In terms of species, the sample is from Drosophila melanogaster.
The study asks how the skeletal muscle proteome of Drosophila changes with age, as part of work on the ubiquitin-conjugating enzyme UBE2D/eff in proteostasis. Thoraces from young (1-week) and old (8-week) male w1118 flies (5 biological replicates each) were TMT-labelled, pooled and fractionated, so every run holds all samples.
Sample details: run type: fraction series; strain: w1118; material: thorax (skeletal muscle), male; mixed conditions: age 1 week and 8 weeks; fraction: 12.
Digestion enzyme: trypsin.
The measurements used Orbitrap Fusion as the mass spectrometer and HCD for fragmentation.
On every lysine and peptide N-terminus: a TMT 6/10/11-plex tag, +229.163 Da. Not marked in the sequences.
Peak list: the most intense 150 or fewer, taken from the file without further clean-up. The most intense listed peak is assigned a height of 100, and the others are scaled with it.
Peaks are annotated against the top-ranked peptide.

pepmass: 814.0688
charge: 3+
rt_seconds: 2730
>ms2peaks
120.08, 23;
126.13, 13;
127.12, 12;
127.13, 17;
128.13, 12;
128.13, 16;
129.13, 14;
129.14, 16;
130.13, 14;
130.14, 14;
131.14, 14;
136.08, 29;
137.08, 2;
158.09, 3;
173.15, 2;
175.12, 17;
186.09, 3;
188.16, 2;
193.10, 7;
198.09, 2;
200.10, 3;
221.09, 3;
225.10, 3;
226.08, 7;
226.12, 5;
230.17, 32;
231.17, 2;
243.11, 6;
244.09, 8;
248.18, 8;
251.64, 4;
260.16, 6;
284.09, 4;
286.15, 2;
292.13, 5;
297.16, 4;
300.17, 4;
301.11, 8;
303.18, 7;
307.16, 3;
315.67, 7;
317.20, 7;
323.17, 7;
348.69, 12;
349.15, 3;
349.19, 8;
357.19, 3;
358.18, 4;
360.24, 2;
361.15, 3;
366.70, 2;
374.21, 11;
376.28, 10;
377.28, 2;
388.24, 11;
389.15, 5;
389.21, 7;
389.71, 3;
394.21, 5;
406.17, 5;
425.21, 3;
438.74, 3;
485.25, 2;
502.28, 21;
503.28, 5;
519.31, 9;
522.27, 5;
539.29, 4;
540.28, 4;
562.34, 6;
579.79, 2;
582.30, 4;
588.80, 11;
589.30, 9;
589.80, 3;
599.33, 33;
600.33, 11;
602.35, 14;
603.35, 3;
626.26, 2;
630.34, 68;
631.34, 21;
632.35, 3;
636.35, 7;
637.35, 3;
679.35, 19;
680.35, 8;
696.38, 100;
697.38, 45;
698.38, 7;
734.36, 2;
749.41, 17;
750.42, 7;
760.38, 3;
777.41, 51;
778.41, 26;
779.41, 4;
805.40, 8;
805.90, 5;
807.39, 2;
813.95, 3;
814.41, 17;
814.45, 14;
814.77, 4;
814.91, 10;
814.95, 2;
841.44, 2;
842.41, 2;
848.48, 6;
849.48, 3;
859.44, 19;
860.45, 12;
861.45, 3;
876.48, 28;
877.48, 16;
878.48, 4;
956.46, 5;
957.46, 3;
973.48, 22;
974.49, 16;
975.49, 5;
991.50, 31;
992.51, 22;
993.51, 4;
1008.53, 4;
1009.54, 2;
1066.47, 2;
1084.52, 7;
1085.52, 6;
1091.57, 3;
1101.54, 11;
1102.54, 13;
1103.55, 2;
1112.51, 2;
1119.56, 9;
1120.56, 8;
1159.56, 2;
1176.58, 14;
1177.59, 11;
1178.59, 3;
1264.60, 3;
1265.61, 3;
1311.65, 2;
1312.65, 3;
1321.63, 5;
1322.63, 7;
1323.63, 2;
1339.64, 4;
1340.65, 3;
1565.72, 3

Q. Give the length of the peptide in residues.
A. It has 19 residues.

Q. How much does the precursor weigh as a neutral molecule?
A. With 1.00728 as the proton mass, (m/z − 1.00728) × 3 = 2439.185 Da.

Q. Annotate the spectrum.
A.
175.12,y1
303.18,y2
374.21,y3
599.33,y5
300.17,y5 2+
696.38,y6
348.69,y6 2+
859.44,y7
973.48,y8
1101.54,y9
1264.60,y10
1321.63,y11
317.20,b1
388.24,b2
502.28,b3
630.34,b4
777.41,b5
876.48,b6
991.50,b7
1119.56,b8
1176.58,b9
1339.64,b10
158.09,y1-NH3
286.15,y2-NH3
357.19,y3-NH3
485.25,y4-NH3
582.30,y5-NH3
679.35,y6-NH3
842.41,y7-NH3
956.46,y8-NH3
1084.52,y9-NH3
760.38,b5-NH3
1102.54,b8-NH3
1159.56,b9-NH3
1322.63,b10-NH3
360.24,a2
602.35,a4
749.41,a5
848.48,a6
1091.57,a8
1311.65,a10
186.09,int AN
193.10,int GY-CO
200.10,int QA
221.09,int GY
226.12,int PQ
243.11,int NQ
244.09,int DQ
292.13,int YQ
297.16,int PQA
301.11,int DQG
323.17,int PPQ
349.15,int QGY
394.21,int PPQA
406.17,int YQN
425.21,int PQAQ
522.27,int PPQAQ
120.08,imm F
136.08,imm Y
230.17,whole tag
126.13,reporter
127.12,reporter
127.13,reporter
128.13,reporter
128.13,reporter
129.13,reporter
129.14,reporter
130.13,reporter
130.14,reporter
131.14,reporter
137.08,imm Y isotope
231.17,whole tag isotope
349.19,y6 2+ isotope
503.28,b3 isotope
600.33,y5 isotope
603.35,a4 isotope
631.34,b4 isotope
632.35,b4 2nd isotope
680.35,y6-NH3 isotope
697.38,y6 isotope
698.38,y6 2nd isotope
750.42,a5 isotope
778.41,b5 isotope
779.41,b5 2nd isotope
849.48,a6 isotope
860.45,y7 isotope
861.45,y7 2nd isotope
877.48,b6 isotope
878.48,b6 2nd isotope
957.46,y8-NH3 isotope
974.49,y8 isotope
975.49,y8 2nd isotope
992.51,b7 isotope
993.51,b7 2nd isotope
1085.52,y9-NH3 isotope
1103.55,b8-NH3 isotope
1120.56,b8 isotope
1177.59,b9 isotope
1178.59,b9 2nd isotope
1265.61,y10 isotope
1312.65,a10 isotope
1323.63,b10-NH3 isotope
1340.65,b10 isotope

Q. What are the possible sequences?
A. SANQFVDQGYQNYPPQAQR (confidence 99%)